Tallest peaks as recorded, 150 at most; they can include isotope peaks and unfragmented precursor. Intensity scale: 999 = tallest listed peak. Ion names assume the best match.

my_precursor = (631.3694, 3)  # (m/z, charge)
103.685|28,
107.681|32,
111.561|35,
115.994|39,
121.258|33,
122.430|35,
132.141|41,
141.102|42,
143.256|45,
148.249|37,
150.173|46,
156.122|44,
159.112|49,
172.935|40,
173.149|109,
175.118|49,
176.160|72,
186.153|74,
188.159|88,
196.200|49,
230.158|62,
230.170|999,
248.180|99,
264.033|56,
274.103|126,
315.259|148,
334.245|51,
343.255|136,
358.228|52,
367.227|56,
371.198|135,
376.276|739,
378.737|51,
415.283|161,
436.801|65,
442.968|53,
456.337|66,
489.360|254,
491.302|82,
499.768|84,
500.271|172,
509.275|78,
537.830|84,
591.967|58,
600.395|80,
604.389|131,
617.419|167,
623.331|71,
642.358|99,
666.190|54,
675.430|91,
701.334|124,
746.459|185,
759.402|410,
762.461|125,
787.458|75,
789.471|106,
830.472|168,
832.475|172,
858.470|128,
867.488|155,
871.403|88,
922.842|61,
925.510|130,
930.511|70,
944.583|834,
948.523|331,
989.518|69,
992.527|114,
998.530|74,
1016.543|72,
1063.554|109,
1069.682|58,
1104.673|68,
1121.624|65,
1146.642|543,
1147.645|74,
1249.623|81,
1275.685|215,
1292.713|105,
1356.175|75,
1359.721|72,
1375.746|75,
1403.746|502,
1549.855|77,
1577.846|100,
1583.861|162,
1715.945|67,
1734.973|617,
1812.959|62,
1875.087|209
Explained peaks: 376.28 [y1 +K[+229.1629]], 489.36 [y2 +I], 617.42 [y3 +Q], 746.46 [y4 +E], 948.52 [y6 +SD], 1063.55 [y7 +D], 1549.86 [y9 +K[+229.1629]E], 343.26 [b1 +[+229.1629]-I], 415.28 [b3 2+ +K[+229.1629]E], 944.58 [b4 +D], 1146.64 [b6 +SD], 1275.69 [b7 +E], 1403.75 [b8 +Q], 600.40 [y3-NH3], 930.51 [y6-H2O], 315.26 [a1], 1375.75 [a8], 230.17 [tag ion], 1147.65 [b6 isotope]
Top candidate: [+229.1629]-IK[+229.1629]EDSDEQIK[+229.1629]
P(correct): 0.99
Mods: a TMT 6/10/11-plex tag on the N-terminus, a TMT 6/10/11-plex tag on K2 and a TMT 6/10/11-plex tag on K10 | Formula: C74[13C]12H145N16[15N]3O27 | Mass error: -0.4 ppm | Matched intensity: 46% | Order not fixed by the main ion series: K2-E3, S5-D6

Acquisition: Taxonomy: Canis lupus familiaris. Recorded for this sample: strain: MDCK-II. Proteins were cut into peptides with trypsin. Instrument for these spectra: Orbitrap Fusion Lumos.